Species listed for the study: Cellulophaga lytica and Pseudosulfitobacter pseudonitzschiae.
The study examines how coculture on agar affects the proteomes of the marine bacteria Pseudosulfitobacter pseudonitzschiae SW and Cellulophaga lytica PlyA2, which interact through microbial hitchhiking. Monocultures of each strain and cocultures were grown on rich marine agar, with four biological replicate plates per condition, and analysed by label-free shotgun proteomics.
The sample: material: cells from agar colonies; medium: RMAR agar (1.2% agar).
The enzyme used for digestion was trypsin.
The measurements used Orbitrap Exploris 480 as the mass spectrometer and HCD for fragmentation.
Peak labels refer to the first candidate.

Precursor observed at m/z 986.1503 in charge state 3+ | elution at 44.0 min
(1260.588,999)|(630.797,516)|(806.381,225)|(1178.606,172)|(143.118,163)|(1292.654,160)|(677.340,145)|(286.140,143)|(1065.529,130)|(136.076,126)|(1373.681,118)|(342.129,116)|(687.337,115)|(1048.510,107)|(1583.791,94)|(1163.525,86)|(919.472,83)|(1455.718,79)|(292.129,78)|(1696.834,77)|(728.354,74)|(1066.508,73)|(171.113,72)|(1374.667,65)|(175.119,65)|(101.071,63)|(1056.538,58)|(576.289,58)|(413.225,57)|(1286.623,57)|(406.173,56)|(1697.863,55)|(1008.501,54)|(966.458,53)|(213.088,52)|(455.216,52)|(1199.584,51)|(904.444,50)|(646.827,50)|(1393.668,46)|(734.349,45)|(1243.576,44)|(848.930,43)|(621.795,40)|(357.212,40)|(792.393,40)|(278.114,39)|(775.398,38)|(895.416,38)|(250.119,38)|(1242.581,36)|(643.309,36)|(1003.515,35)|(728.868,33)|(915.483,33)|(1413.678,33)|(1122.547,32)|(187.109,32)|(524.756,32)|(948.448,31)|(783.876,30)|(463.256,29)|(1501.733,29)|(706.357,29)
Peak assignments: {"Imm-Q": 101.071, "Imm-Y": 136.076, "a2": 143.118, "b2": 171.113, "y1": 175.119, "int(PD)": 213.088, "int(NY-28)": 250.119, "int(NY)": 278.114, "b3": 286.140, "int(YQ)": 292.129, "int(PDE)": 342.129, "int(NYQ)": 406.173, "y3": 413.225, "int(LPDE)": 455.216, "y8(2+)": 524.756, "y4": 576.289, "y10-18(2+)": 621.795, "y10(2+)": 630.797, "b12(2+)": 646.827, "y5": 677.340, "y11(2+)": 687.337, "b7": 728.354, "b14-17(2+)": 783.876, "b14(2+)": 792.393, "y6": 806.381, "b15(2+)": 848.930, "y7": 919.472, "b9-18": 948.448, "b9": 966.458, "y8": 1048.510, "b10": 1065.529, "y9": 1163.525, "b11": 1178.606, "y10-18": 1242.581, "y10-17": 1243.576, "y10": 1260.588, "y21(2+)": 1286.623, "b12": 1292.654, "y11": 1373.681, "y23(2+)": 1393.668, "b13": 1455.718, "y12": 1501.733, "b14": 1583.791, "b15": 1696.834}
Assignment: GIDVDDITHVINYQLPDEIETYTHR
Certainty: 0.99
Not ruled out: none close
Calculated mass: 2955.4250 Da | Matched intensity: 85% | Bond coverage: 19 of 24 | Protein's organism: Cellulophaga lytica | Neutral mass: 2955.429 Da | Residues the ladder does not order: G1-I2, D5-I7, T8-H9, T23-H24